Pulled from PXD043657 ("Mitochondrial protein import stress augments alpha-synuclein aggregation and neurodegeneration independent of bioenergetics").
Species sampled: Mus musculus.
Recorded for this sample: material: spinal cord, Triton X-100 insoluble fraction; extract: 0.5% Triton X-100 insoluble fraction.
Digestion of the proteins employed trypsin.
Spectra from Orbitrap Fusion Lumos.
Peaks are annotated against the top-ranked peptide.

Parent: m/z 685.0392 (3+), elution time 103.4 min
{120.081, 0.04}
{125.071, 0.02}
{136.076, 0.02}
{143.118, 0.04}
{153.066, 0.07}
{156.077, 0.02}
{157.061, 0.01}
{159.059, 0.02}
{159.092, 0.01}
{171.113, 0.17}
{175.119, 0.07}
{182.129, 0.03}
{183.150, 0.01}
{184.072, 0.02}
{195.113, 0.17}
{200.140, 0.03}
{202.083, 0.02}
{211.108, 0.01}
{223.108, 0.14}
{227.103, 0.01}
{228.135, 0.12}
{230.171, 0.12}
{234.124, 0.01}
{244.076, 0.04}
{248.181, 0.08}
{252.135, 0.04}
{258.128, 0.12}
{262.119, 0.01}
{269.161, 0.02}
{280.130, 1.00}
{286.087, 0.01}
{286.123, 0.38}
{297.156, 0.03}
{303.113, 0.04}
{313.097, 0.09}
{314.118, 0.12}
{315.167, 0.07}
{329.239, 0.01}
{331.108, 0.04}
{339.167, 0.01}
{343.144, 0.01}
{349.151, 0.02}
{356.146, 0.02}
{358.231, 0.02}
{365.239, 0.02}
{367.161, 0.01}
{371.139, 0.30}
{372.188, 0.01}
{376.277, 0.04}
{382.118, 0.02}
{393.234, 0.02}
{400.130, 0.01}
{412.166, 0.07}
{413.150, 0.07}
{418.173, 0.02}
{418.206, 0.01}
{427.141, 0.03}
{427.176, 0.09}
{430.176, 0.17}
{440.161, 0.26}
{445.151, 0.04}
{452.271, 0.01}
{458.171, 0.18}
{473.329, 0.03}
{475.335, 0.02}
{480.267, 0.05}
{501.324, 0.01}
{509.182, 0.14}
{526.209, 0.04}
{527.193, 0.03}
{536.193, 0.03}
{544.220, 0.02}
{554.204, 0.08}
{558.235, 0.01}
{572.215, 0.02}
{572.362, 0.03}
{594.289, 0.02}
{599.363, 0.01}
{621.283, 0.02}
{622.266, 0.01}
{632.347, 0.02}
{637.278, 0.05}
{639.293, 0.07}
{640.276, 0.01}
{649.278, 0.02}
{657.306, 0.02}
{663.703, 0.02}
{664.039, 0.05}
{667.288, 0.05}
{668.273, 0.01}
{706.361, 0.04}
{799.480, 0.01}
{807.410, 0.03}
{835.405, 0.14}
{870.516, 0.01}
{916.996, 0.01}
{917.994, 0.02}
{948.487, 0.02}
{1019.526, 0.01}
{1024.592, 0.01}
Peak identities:
175.119: y1
358.231: y6 2+
393.234: b1
480.267: b2
706.361: b4
835.405: b5
948.487: b6
1019.526: b7
599.363: y5-NH3
799.480: y7-NH3
870.516: y8-NH3
365.239: a1
452.271: a2
807.410: a5
663.703: prec-CH4SO 3+
136.076: imm. Y
230.171: whole tag
Peptide call: [TMT6plex]-YSPEEIAM[Oxidation]ATVTALRR
Match probability: 90%
Other candidates: none found
Modified residues: a TMT 6/10/11-plex tag on the N-terminus and oxidation on M8 | Formula: C86[13C]4H150N23[15N]O28S | Calculated monoisotopic mass: 2052.0877 Da | Share of listed intensity explained: 11% | Cleavages seen: 8 of 15 | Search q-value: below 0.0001 | Species: Mus musculus